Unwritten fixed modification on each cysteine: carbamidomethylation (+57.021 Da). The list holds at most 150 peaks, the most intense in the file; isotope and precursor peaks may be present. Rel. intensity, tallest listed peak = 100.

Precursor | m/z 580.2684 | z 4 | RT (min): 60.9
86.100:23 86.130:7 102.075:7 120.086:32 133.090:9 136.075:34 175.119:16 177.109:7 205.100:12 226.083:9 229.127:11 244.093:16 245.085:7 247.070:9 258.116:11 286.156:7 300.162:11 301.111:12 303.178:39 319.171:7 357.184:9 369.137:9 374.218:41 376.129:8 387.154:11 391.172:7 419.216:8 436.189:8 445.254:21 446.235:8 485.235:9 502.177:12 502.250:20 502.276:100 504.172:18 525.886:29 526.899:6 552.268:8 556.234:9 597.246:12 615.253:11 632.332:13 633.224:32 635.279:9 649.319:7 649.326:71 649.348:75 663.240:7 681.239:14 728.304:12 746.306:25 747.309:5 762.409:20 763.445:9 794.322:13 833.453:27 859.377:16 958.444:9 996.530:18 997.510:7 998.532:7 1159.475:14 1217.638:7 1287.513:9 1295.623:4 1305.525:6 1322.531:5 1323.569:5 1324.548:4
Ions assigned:
y1 +R 175.119
y3 +GA 303.178
y4 +A 374.218
y5 +A 445.254
y6 +G 502.276
y7 +F 649.348
y9 +AI 833.453
y10 +Y 996.530
b2 +MD 247.070
b4 +EQ 504.172
b5 +E 633.224
b6 +L 746.306
b7 +I 859.377
b10 +NEG 1159.475
b11 +Y 1322.531
y2-NH3 229.127
y3-NH3 286.156
y4-NH3 357.184
b6-H2O 728.304
b11-NH3 1305.525
int NE-H2O 226.083
int NE 244.093
int EQE 387.154
int DEQE 502.177
imm Y 136.075
b6 13C 747.309
Suggested sequence: MDEQELINEGYYAIFGAAGAR
Reliability: 99%
Formula: C102H152N26O34S
Calculated monoisotopic mass: 2317.0685 Da
Mass error: -10.3 ppm
Matched intensity: 54%
Bonds covered: 14 of 20
Protein match: Aconitate hydratase B (acnB, P56418)
Location: 740-760
Taxon: Helicobacter pylori
Residues whose order the peaks leave open: M1-D2, E3-Q4, N8-G10, A13-I14, G19-A20

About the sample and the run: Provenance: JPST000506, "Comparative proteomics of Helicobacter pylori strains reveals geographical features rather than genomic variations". Experimental condition: organism: Helicobacter pylori. The digesting enzyme was trypsin.